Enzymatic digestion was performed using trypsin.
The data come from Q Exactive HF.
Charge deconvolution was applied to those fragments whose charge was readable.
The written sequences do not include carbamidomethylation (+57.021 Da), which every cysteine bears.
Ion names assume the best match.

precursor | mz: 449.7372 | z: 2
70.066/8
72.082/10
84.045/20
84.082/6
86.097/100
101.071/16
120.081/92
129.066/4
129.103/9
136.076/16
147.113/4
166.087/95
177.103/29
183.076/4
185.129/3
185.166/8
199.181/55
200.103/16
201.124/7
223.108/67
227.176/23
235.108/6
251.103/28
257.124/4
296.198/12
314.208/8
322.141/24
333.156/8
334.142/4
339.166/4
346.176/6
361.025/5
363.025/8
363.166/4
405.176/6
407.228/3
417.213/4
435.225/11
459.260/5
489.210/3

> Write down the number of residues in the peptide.
The peptide has 8 residues.

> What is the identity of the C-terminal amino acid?
F = phenylalanine.

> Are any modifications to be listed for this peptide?
No, nothing to report.

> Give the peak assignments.
86.097 imm L/I | 166.087 y1 | 120.081 imm F | 223.108 y2 | 199.181 a2 | 251.103 SY internal | 322.141 SYA internal | 227.176 b2 | 84.045 imm Q-NH3 | 101.071 imm Q | 200.103 AQ internal | 136.076 imm Y | 296.198 b3-H2O | 435.225 ISYA internal | 333.156 y3-H2O | 314.208 b3 | 201.124 IS internal | 405.176 y4-NH3 | 235.108 YA internal | 459.260 b4-H2O | 334.142 y3-NH3 | 363.166 YAQ internal | 257.124 AQG internal

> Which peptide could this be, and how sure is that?
IISYAQGF - 95%

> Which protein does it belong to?
6-phosphogluconate dehydrogenase, decarboxylating (SMACR_02832, A0A8S9A005), residues 334 to 341.

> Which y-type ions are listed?
y1 and y2.

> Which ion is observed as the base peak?
At m/z 86.097 the ion is imm L/I, which denotes the immonium ion of leucine or isoleucine.